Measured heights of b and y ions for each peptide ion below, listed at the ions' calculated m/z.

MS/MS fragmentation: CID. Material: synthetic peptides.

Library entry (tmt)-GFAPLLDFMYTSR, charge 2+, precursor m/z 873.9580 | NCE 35
-----
287.192: 80 = b1
363.199: 10 = y3
434.260: 250 = b2
505.297: 350 = b3
526.262: 40 = y4
573.287: 20 = y9^2
602.350: 60 = b4
621.813: 10 = y10^2
657.302: 50 = y5
715.434: 160 = b5
730.866: 40 = y12^2
804.371: 989 = y6
828.518: 160 = b6
919.398: 90 = y7
943.545: 999 = b7
1032.482: 80 = y8
1090.613: 120 = b8
1145.566: 40 = y9
1221.654: 120 = b9
1242.619: 639 = y10
1313.656: 160 = y11
1384.717: 50 = b10
1460.724: 60 = y12
1485.765: 20 = b11
1572.797: 50 = b12
-----

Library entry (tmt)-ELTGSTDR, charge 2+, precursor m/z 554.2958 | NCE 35
-----
175.119: 280 = y1
290.146: 30 = y2
359.213: 250 = b1
391.194: 40 = y3
472.297: 190 = b2
478.226: 40 = y4
535.247: 120 = y5
573.345: 160 = b3
630.366: 180 = b4
636.295: 160 = y6
717.398: 190 = b5
749.379: 260 = y7
818.446: 110 = b6
933.473: 999 = b7
-----

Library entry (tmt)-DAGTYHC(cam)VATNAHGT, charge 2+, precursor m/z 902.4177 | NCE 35
-----
314.146: 60 = y3
345.197: 140 = b1
385.183: 30 = y4
416.234: 30 = b2
473.256: 30 = b3
499.226: 40 = y5
517.732: 50 = b7^2
567.266: 40 = b8^2
574.303: 40 = b4
600.274: 80 = y6
602.785: 30 = b9^2
615.770: 10 = y11^2
653.308: 50 = b10^2
671.311: 140 = y7
694.804: 20 = y13^2
710.330: 180 = b11^2
730.323: 60 = y14^2
737.367: 220 = b5
745.848: 440 = b12^2
770.379: 90 = y8
814.378: 629 = b13^2
842.889: 999 = b14^2
874.426: 240 = b6
930.410: 70 = y9
1034.456: 90 = b7
1067.469: 60 = y10
1133.525: 220 = b8
1204.562: 180 = b9
1230.532: 40 = y11
1305.609: 40 = b10
1331.580: 40 = y12
1388.601: 20 = y13
1419.652: 110 = b11
1459.638: 140 = y14
1490.690: 250 = b12
-----

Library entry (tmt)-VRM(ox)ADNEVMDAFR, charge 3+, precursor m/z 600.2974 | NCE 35
-----
393.224: 714 = y3
409.723: 428 = b5^2
508.251: 143 = y4
531.266: 143 = b7^2
580.800: 285 = b8^2
639.292: 143 = y5
703.834: 999 = b10^2
738.360: 143 = y6
739.352: 285 = b11^2
867.403: 143 = y7
981.446: 428 = y8
-----

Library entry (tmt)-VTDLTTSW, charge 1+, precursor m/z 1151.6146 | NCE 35
-----
329.239: 30 = b1
430.286: 170 = b2
545.313: 999 = b3
658.397: 480 = b4
722.336: 10 = y6
759.445: 559 = b5
823.383: 40 = y7
860.493: 639 = b6
947.525: 879 = b7
-----

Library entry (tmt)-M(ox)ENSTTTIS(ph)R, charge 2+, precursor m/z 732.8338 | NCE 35
-----
329.152: 70 = y5^2
342.117: 400 = y2
377.206: 350 = b1
379.676: 20 = y6^2
423.192: 80 = y7^2
455.201: 90 = y3
480.213: 40 = y8^2
506.248: 829 = b2
544.735: 130 = y9^2
556.249: 450 = y4
620.291: 649 = b3
657.297: 999 = y5
707.323: 310 = b4
758.344: 180 = y6
808.371: 529 = b5
845.376: 440 = y7
909.419: 619 = b6
959.419: 340 = y8
1010.466: 539 = b7
1088.462: 60 = y9
1123.550: 679 = b8
1290.549: 120 = b9
-----

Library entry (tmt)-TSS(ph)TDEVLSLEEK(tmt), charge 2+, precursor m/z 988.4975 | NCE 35
-----
376.276: 60 = y1
505.318: 50 = y2
588.340: 20 = y8^2
634.361: 40 = y3
686.296: 10 = b4
747.445: 30 = y4
801.323: 290 = b5
834.477: 80 = y5
930.365: 999 = b6
947.561: 70 = y6
1029.434: 30 = b7
1046.630: 50 = y7
1142.518: 40 = b8
1175.672: 80 = y8
1290.699: 10 = y9
1391.747: 40 = y10
1600.719: 10 = b12
-----

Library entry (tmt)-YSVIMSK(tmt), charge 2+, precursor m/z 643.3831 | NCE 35
-----
376.276: 230 = y1
393.234: 450 = b1
463.308: 569 = y2
480.266: 420 = b2
579.334: 609 = b3
594.348: 829 = y3
692.418: 549 = b4
707.432: 999 = y4
806.501: 290 = y5
823.459: 340 = b5
893.533: 829 = y6
910.491: 130 = b6
-----

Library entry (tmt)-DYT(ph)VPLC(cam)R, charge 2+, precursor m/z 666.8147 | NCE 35
-----
273.147: 20 = y4^2
335.150: 30 = y2
345.197: 110 = b1
448.234: 20 = y3
508.260: 40 = b2
545.286: 999 = y4
644.355: 789 = y5
689.274: 60 = b3
788.343: 110 = b4
988.432: 40 = y7
998.480: 10 = b6
1158.510: 30 = b7
-----

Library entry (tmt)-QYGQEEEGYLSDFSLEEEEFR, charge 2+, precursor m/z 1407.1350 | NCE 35
-----
451.230: 20 = y3
521.292: 70 = b2
578.314: 50 = b3
580.273: 80 = y4
706.372: 130 = b4
709.315: 120 = y5
835.415: 200 = b5
838.358: 80 = y6
951.442: 60 = y7
964.457: 240 = b6
1038.474: 130 = y8
1054.453: 20 = y17^2
1093.500: 390 = b7
1118.482: 30 = y18^2
1146.993: 30 = y19^2
1150.521: 190 = b8
1185.542: 999 = y9
1300.569: 170 = y10
1313.585: 280 = b9
1387.601: 160 = y11
1426.669: 140 = b10
1500.685: 170 = y12
1513.701: 70 = b11
1628.728: 549 = b12
1663.749: 80 = y13
1720.770: 310 = y14
1775.796: 60 = b13
1849.813: 110 = y15
1862.828: 30 = b14
1975.912: 30 = b15
1978.855: 110 = y16
-----

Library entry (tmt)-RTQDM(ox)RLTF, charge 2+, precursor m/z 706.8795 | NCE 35
-----
386.271: 30 = b1
517.274: 30 = b6^2
536.319: 20 = y4
573.816: 10 = b7^2
615.378: 70 = b3
624.340: 50 = b8^2
683.354: 609 = y5
730.405: 999 = b4
798.381: 10 = y6
1027.488: 20 = y8
-----

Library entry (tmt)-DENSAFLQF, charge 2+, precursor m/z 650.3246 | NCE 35
-----
294.145: 185 = y2
407.229: 148 = y3
554.297: 185 = y4
588.283: 74 = b3
625.334: 55 = y5
675.315: 37 = b4
712.366: 19 = y6
746.352: 351 = b5
893.420: 999 = b6
1006.504: 537 = b7
1134.563: 19 = b8
-----

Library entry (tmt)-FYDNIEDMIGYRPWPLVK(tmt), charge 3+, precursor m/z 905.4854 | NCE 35
-----
376.276: 240 = y1
377.239: 140 = b1
436.284: 30 = y5^2
475.344: 60 = y2
484.810: 20 = y6^2
540.302: 70 = b2
562.861: 40 = y7^2
588.428: 20 = y3
644.392: 30 = y8^2
655.329: 500 = b3
672.903: 50 = y9^2
685.481: 310 = y4
729.445: 50 = y10^2
769.372: 290 = b4
794.965: 849 = y11^2
852.479: 290 = y12^2
871.560: 190 = y5
873.922: 999 = b12^2
882.456: 200 = b5
917.000: 80 = y13^2
968.613: 300 = y6
973.542: 60 = y14^2
1011.498: 110 = b6
1015.488: 80 = b14^2
1030.564: 659 = y15^2
1064.014: 70 = b15^2
1088.077: 120 = y16^2
1120.556: 120 = b16^2
1124.714: 20 = y7
1126.525: 519 = b7
1170.090: 330 = b17^2
1257.566: 100 = b8
1287.777: 30 = y8
1344.799: 40 = y9
1370.650: 60 = b9
1427.671: 20 = b10
1588.923: 20 = y11
1590.735: 20 = b11
1703.950: 20 = y12
-----